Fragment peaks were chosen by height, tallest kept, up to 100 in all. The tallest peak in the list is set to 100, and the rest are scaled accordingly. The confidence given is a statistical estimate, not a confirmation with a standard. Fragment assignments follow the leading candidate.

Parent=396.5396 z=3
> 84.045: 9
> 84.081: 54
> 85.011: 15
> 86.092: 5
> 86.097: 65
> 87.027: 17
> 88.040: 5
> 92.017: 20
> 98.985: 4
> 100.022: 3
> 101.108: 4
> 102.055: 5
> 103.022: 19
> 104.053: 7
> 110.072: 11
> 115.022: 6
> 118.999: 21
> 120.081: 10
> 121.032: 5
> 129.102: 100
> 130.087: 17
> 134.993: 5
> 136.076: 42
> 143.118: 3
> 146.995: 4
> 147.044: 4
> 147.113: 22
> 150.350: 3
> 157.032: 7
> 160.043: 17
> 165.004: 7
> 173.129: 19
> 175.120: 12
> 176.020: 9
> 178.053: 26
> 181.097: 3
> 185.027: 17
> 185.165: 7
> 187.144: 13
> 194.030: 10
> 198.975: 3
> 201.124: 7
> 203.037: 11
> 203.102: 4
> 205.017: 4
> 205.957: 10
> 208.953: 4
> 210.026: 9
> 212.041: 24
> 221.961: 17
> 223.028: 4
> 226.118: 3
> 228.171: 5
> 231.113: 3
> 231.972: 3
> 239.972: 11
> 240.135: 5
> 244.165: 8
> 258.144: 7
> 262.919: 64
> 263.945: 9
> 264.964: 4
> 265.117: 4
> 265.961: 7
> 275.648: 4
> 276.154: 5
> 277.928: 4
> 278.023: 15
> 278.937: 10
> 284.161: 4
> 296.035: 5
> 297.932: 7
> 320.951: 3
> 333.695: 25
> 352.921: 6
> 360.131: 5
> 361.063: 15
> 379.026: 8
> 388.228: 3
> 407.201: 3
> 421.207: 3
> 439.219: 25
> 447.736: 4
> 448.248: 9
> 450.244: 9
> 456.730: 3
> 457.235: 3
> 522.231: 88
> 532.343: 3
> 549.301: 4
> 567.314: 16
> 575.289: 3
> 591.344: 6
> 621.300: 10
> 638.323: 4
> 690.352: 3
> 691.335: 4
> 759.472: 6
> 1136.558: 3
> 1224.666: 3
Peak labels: 84.045 (imm. E-H2O), 84.081 (imm. K-NH3), 88.040 (imm. D), 101.108 (imm. K), 102.055 (imm. E), 129.102 (y1-H2O), 130.087 (y1-NH3), 136.076 (imm. Y), 147.113 (y1), 258.144 (y2-H2O), 275.648 (y4-NH3++), 276.154 (y2), 284.161 (y4++), 333.695 (y5++), 407.201 (b3), 421.207 (y3-H2O), 439.219 (y3), 456.730 (b7++), 457.235 (b7++ 13C), 522.231 (b4), 549.301 (y4-H2O), 567.314 (y4), 621.300 (b5)
Interpretation: RYSDVKYEK
Posterior probability: 99%
Chemical formula: C53H82N14O17; Theoretical neutral mass: 1186.5982 Da; Protein match: DNA-directed RNA polymerase subunit beta' (rpoC, P60284); Protein's organism: Staphylococcus aureus; Measured neutral mass: 1186.597 Da; Order not shown by the fragments: R1-S3

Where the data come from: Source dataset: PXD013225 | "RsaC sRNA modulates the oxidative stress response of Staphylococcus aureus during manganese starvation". Sampled organism(s): Staphylococcus aureus. The sample: material: cytoplasmic proteins; method: label-free nanoLC-MS/MS. Enzymatic digestion was performed using trypsin.